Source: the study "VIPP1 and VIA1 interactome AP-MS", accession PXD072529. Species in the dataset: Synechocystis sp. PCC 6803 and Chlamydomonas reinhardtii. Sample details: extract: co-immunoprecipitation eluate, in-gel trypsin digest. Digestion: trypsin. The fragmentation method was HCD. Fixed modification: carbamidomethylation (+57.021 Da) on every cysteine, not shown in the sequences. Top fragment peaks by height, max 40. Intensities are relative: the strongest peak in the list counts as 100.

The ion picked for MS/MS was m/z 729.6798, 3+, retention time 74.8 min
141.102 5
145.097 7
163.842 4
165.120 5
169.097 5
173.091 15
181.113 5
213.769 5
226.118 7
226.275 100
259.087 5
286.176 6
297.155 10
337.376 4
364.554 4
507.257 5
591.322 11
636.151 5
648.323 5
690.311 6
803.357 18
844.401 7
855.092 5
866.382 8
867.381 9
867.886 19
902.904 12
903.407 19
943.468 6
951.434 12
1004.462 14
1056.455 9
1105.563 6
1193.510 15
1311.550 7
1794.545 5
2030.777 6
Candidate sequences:
- TALPAGAPESVHW[+3.9949]CDFPATR: good, 90%
Bonds covered: 10 of 19
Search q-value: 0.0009
Neutral mass: 2186.018 Da
Residues the ladder does not order: T1-A2, G6-A7, P8-E9, S10-V11, C14-D15, F16-R20
Assigned peaks: 145.10 = a2, 173.09 = b2, 226.12 = internal-PAG, 286.18 = b3, 297.16 = internal-PAGA, 591.32 = y5, 690.31 = y11^2, 803.36 = y13^2, 866.38 = y7, 867.38 = y15^2, 902.90 = y16^2, 903.41 = y16^2 M+1, 951.43 = y17^2, 1056.46 = y8, 1193.51 = y9